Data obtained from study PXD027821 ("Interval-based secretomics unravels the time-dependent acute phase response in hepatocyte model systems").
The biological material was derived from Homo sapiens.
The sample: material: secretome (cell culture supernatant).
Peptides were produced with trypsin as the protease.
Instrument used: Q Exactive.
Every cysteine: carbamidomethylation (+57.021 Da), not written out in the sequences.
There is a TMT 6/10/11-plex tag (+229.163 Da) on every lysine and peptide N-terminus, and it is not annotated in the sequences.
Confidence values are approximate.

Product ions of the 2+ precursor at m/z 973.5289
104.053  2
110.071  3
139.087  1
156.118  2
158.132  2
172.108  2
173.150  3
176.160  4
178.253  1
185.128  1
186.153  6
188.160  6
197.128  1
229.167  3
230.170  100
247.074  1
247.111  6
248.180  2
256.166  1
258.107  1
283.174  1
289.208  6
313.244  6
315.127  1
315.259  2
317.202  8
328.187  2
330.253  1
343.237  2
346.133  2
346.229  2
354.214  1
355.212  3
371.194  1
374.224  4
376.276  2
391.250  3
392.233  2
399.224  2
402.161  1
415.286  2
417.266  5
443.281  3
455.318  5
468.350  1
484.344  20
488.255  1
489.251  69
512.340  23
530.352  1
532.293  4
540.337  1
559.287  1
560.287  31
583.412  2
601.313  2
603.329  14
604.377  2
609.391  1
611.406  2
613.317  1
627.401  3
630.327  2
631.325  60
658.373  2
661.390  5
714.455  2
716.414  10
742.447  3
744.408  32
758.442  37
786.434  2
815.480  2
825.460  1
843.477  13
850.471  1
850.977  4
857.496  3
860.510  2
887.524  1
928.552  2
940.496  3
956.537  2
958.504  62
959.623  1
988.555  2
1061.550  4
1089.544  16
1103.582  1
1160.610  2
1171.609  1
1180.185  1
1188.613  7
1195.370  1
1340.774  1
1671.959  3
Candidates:
* SGDAAIVDMVPGKPM (prob. 0.99)
Modifications: only the fixed ones
Formula: C79[13C]8H146N18[15N]2O25S2
Calculated mass: 1945.0419 Da
Share of listed intensity explained: 80%
Cleavages seen: 12 of 14
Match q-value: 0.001
Observed mass: 1945.043 Da
Specificity: one end was not made by the enzyme
Ion assignments: 104.05 = imm. M, 185.13 = int. AI, 197.13 = int. VP, 230.17 = whole tag, 247.07 = int. DM, 247.11 = y2, 256.17 = int. AAI, 258.11 = int. DAA, 289.21 = a1, 317.20 = b1, 328.19 = int. IVD, 346.23 = a2, 371.19 = int. DAAI, 374.22 = b2, 399.22 = int. AIVD, 415.29 = int. GK, 455.32 = int. KP, 489.25 = b3, 512.34 = int. PGK, 532.29 = a4, 560.29 = b4, 603.33 = a5, 609.39 = int. PGKP, 611.41 = int. VPGK, 613.32 = b5-H2O, 631.33 = b5, 658.37 = y10++, 661.39 = y4, 716.41 = a6, 744.41 = b6, 758.44 = y5, 815.48 = a7, 825.46 = b7-H2O, 843.48 = b7, 850.47 = b13++, 940.50 = b8-H2O, 958.50 = b8, 988.56 = y7, 1061.55 = a9, 1089.54 = b9, 1103.58 = y8, 1160.61 = a10, 1188.61 = b10